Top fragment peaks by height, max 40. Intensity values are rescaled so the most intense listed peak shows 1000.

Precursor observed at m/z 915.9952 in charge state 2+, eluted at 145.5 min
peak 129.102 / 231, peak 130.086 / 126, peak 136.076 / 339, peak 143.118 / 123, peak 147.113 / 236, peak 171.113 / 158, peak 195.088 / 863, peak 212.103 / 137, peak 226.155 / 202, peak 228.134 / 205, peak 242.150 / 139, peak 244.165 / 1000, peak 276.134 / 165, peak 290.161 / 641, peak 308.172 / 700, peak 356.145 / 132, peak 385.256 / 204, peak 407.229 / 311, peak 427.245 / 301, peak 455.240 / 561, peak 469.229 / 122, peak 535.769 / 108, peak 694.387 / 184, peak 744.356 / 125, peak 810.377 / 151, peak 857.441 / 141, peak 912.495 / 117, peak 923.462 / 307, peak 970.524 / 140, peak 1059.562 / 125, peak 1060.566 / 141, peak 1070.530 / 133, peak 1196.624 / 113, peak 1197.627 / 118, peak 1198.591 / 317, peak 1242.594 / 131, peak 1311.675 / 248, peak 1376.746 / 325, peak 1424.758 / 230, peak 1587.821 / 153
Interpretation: HGLFPEELFQLLYPK (high)
Theoretical neutral mass: 1829.9716 Da; Share of listed intensity explained: 83%; Bonds covered: 11 of 14; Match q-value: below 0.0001; Protein match: ATP synthase subunit b (atp5pb, A0A8C4I1W6); Precursor neutral mass: 1829.976 Da
Annotated peaks: 129.102 [y1-18] | 130.086 [y1-17] | 136.076 [immonium Y] | 143.118 [int. GL-28] | 147.113 [y1] | 171.113 [int. GL] | 195.088 [b2] | 226.155 [y2-18] | 242.150 [int. QL] | 244.165 [y2] | 276.134 [int. FQ] | 290.161 [b3-18] | 308.172 [b3] | 356.145 [int. PEE] | 407.229 [y3] | 427.245 [a4] | 455.240 [b4] | 469.229 [int. PEEL] | 535.769 [b9^2+] | 744.356 [int. PEELFQ] | 810.377 [b7] | 923.462 [b8] | 1070.530 [b9] | 1198.591 [b10] | 1311.675 [b11] | 1376.746 [y11] | 1424.758 [b12] | 1587.821 [b13]

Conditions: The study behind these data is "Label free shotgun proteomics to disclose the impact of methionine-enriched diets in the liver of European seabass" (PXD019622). Sample: Dicentrarchus labrax. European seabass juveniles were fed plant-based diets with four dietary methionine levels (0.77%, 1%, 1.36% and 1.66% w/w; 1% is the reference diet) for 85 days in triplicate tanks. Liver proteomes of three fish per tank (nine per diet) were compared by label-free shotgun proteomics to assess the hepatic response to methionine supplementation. The proteins were cleaved with trypsin. Mass spectrometer used: Q Exactive.